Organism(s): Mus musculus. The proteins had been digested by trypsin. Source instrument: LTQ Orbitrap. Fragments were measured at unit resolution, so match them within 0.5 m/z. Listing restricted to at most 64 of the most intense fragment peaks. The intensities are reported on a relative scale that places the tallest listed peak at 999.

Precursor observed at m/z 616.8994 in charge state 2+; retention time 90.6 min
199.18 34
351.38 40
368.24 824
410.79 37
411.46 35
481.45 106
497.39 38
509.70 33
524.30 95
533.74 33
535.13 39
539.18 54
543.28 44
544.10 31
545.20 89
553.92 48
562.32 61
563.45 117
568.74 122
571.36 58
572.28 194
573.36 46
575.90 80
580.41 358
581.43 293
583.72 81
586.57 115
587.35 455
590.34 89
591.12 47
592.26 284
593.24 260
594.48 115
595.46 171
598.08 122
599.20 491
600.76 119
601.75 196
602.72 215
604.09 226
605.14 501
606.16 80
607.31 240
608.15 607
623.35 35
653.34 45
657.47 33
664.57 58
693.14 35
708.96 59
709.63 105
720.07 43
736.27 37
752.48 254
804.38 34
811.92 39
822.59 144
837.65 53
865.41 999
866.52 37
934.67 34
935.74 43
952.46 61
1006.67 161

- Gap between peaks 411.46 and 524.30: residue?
  The gap equals 112.84 and corresponds to leucine or isoleucine (L/I), which has a residue mass of 113.08.

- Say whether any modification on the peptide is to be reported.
  Yes. The peptide carries the following: a heavy SILAC label on K11.

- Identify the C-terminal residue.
  Lysine, symbol K.

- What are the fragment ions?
  y3 +SQK[+6.0201] 368.24, y4 +L 481.45, y5 +V 580.41, y7 +LE 822.59, y9 +AL 1006.67, b4 411.46, b5 +L 524.30, b6 +E 653.34, b7 +V 752.48, y5-H2O 562.32, y5-NH3 563.45, b9-H2O 934.67, a2 199.18, a8 837.65, p-H2O²⁺ 608.15

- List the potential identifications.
  LIALLEVLSQK[+6.0201] [0.99]

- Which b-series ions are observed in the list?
  b4, b5, b6 and b7.

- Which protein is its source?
  Filamin-A (Flna, Q8BTM8), residues 77 to 87; the same sequence is also encoded elsewhere (other genes: 2).

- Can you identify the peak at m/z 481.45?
  The peak at m/z 481.45 comes from y4, that is, the last 4 residues (LSQK), charge 1+.

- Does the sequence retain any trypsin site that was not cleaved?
  The peptide contains none.